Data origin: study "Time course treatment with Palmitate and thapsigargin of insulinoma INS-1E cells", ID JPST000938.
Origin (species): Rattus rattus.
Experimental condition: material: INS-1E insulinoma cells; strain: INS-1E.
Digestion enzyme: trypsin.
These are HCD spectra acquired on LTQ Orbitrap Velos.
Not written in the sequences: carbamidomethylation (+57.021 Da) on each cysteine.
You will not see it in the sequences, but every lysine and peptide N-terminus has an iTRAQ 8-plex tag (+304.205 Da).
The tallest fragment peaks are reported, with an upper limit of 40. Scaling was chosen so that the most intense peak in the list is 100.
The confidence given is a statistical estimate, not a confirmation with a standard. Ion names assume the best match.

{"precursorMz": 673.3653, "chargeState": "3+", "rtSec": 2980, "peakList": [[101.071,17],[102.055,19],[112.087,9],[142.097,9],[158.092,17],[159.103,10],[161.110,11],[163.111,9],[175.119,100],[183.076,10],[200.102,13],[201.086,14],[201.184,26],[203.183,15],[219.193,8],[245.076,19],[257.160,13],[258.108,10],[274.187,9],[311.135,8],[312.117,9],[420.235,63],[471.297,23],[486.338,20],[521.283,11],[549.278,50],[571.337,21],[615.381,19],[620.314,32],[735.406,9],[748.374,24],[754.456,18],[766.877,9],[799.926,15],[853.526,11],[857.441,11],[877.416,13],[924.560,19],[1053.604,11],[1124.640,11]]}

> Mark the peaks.
175.119 -> y1 | 274.187 -> y2 | 486.338 -> y4 | 615.381 -> y5 | 471.297 -> y8++ | 571.337 -> y10++ | 735.406 -> y13++ | 799.926 -> y14++ | 420.235 -> b1 | 549.278 -> b2 | 620.314 -> b3 | 748.374 -> b4 | 877.416 -> b5 | 766.877 -> b11++ | 158.092 -> y1-NH3 | 257.160 -> y2-NH3 | 754.456 -> y6-NH3 | 853.526 -> y7-NH3 | 924.560 -> y8-NH3 | 1053.604 -> y9-NH3 | 1124.640 -> y10-NH3 | 521.283 -> a2 | 183.076 -> internal-EA-H2O | 200.102 -> internal-AQ | 201.086 -> internal-EA | 258.108 -> internal-QE | 101.071 -> imm Q | 102.055 -> imm E | 112.087 -> imm R-NH3

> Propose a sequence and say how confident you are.
DEAQEAEAVRELVVR [0.99]

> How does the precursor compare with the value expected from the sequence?
That is an error of -0.3 ppm, since the calculated m/z is 673.3655.

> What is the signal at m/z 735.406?
m/z 735.406 is due to y13++, that is, the last 13 residues (AQEAEAVRELVVR), charge 2+.

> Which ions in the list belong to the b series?
b1, b2, b3, b4, b5 and b11.